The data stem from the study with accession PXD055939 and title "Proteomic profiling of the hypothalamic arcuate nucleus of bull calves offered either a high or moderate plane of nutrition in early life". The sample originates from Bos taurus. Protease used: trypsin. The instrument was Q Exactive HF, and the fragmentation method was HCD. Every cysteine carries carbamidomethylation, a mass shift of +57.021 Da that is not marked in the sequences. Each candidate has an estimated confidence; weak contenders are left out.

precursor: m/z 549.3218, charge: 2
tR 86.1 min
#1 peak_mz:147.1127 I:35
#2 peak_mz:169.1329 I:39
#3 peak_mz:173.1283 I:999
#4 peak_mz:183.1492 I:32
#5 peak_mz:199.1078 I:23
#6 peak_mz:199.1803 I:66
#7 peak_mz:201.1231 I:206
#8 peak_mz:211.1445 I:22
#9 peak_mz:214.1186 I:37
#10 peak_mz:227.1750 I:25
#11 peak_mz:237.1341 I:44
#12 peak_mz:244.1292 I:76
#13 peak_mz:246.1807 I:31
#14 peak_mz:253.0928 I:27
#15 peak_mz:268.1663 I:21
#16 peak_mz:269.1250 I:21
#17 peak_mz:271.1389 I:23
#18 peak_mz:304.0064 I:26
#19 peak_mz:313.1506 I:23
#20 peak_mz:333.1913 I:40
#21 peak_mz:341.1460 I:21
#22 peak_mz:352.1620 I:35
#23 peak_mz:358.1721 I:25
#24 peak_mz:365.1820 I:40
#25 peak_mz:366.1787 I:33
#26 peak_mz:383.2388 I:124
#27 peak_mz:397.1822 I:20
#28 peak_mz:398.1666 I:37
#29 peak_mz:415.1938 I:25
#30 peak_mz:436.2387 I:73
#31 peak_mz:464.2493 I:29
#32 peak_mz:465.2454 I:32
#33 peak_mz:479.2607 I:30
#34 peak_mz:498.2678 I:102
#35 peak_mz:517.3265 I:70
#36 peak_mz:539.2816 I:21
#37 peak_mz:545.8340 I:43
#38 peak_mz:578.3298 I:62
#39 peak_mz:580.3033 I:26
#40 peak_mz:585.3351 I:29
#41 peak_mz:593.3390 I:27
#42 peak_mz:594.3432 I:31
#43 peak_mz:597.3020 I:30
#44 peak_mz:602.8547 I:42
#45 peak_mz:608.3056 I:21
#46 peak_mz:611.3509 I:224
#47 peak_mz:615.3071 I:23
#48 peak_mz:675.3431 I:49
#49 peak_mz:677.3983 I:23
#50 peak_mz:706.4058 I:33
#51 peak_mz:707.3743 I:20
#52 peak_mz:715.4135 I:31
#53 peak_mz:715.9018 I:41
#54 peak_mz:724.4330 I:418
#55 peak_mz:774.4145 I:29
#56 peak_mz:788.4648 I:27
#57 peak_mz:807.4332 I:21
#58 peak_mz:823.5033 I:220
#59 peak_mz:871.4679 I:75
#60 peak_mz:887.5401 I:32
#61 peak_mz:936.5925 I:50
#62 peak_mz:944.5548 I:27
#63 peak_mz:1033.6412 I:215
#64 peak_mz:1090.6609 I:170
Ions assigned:
- y7, 871.4679
- y7++, 436.2387
- a2, 199.1803
- y5, 675.3431
- y2, 333.1913
- y1, 147.1127
- y6, 774.4145
- b2, 227.1750
Suggested sequence: ILPVLNDWK (very likely, 90%)
Mods: none; Calculated mass: 1096.6281 Da; Bonds covered: 5 of 8; Stretches of unproven order: L5-D7
Probably co-isolated: TVSGVNGPLVILDHVK (3+, m/z 549.99): b2 201.1231, y2 246.1807, y3 383.2388, y4 498.2678, y5 611.3509, b7 615.3071, y6 724.4330, y7 823.5033, y8 936.5925, y9 1033.6412, y10 1090.6609